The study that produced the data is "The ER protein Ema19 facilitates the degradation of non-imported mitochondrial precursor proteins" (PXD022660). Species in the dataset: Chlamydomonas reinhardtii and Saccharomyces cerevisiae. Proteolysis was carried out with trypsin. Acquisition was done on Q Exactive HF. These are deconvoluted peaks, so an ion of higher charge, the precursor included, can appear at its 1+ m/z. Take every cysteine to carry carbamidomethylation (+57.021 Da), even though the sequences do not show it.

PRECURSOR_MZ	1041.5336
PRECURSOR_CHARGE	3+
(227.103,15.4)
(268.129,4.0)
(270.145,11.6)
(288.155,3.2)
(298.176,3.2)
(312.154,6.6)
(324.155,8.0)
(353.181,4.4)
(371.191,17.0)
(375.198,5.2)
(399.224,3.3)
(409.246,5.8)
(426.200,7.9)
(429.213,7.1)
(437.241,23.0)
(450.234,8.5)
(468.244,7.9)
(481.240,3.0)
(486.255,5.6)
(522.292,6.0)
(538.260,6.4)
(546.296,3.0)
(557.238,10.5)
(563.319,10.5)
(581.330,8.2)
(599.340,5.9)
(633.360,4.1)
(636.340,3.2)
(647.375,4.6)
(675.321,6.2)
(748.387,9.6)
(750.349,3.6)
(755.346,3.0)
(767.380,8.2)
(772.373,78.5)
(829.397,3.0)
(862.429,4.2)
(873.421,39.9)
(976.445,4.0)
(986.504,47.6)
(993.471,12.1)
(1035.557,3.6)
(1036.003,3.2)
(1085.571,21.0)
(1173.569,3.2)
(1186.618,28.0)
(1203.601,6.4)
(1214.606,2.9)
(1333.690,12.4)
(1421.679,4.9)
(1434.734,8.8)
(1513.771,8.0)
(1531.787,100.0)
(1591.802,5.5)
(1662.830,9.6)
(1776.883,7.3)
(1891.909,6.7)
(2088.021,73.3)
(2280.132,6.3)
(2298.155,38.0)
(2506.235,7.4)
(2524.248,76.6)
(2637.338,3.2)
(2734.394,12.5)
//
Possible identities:
1. SLSTPIPEPLPVDNMPTFTVLTPHYAER (99%)
Modified residues: none | Theoretical neutral mass: 3121.5794 Da | Error: -0.1 ppm | Intensity explained: 87% | Bonds covered: 20 of 27 | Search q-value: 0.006 | Neutral mass: 3121.579 Da | Peptide ends: one end was not made by the enzyme | Order not shown by the fragments: S1-S3, P7-E8, P9-L10, P11-V12, A26-R28
Fragment matches: 227.103: internal PE | 270.145: b3-18 | 288.155: b3 | 312.154: internal PVD | 324.155: internal PEP | 371.191: b4-18 | 375.198: y3 | 399.224: internal LSTP | 409.246: internal TPIP | 426.200: internal PVDN | 437.241: internal PIPE | 468.244: b5-18 | 486.255: b5 | 522.292: internal PLPVD | 538.260: y4 | 557.238: internal PVDNM | 581.330: b6-18 | 599.340: b6 | 633.360: internal PEPLPV | 647.375: internal PIPEPL | 675.321: y5 | 755.346: y6-17 | 772.373: y6 | 873.421: y7 | 986.504: y8 | 1036.003: y18-17^2+ | 1085.571: y9 | 1186.618: y10 | 1333.690: y11 | 1434.734: y12 | 1513.771: y13-18 | 1531.787: y13 | 1591.802: b15 | 1662.830: y14 | 1776.883: y15 | 1891.909: y16 | 2088.021: y18 | 2280.132: y20-18 | 2298.155: y20 | 2506.235: y22-18 | 2524.248: y22 | 2637.338: y23 | 2734.394: y24